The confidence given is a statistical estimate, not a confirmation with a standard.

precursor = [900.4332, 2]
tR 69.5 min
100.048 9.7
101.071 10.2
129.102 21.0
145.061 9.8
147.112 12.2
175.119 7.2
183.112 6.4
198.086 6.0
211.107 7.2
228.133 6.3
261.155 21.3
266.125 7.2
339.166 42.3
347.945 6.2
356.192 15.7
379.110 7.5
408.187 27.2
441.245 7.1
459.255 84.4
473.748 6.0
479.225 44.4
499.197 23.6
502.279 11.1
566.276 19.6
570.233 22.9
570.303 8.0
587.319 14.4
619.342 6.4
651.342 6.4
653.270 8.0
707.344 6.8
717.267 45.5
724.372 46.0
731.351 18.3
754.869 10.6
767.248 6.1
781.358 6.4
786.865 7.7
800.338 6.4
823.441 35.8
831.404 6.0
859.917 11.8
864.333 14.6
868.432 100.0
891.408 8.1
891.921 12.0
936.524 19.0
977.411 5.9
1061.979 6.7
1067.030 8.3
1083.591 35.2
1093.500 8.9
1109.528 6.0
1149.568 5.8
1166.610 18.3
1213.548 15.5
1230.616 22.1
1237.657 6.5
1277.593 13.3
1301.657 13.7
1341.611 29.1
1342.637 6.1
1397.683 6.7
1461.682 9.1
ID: (pyro)-QVQC(cam)AM(ox)FIVHQPTNK
Confidence in the match: very high
Modified residues: cyclisation to pyroglutamate on the N-terminus, carbamidomethylation on C4 and oxidation on M6
Calculated monoisotopic mass: 1798.8495 Da
Share of listed intensity explained: 69%
Protein's organism: Marchantia polymorpha
Peak assignments: {"101.071": "imm. Q", "129.102": "y1-18", "147.112": "y1", "183.112": "a2", "211.107": "b2", "228.133": "int. VQ", "261.155": "y2", "266.125": "int. HQ", "339.166": "b3", "379.110": "int. C(cam)AM(ox)", "441.245": "y4-18", "459.255": "y4", "499.197": "b4", "570.233": "b5", "587.319": "y5", "651.342": "y11^2", "653.270": "b6-64", "707.344": "y6-17", "717.267": "b6", "724.372": "y6", "731.351": "y12^2", "786.865": "y13-17^2", "800.338": "b7-64", "823.441": "y7", "864.333": "b7", "868.432": "prec-64^2", "891.921": "prec-17^2", "936.524": "y8", "977.411": "b8", "1083.591": "y9", "1213.548": "b10", "1301.657": "y11", "1341.611": "b11", "1461.682": "y12"}

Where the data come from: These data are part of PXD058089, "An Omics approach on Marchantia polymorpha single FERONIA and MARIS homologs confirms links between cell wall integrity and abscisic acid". Sample origin: Marchantia polymorpha. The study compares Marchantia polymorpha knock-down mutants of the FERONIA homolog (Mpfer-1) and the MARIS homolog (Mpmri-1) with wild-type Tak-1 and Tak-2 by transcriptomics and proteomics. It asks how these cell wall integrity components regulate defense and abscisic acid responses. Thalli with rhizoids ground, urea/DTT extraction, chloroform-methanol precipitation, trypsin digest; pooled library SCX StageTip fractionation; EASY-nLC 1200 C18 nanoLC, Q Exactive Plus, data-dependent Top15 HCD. Sample conditions: run type: fraction series; material: thallus with rhizoids; pooled conditions: Tak-1, Tak-2, Mpfer-1, Mpmri-1; extract: strong cation exchange fractionation; fraction: SCX fraction 7. The protein sample was treated with trypsin for digestion. Recorded with HCD fragmentation (instrument: Q Exactive Plus).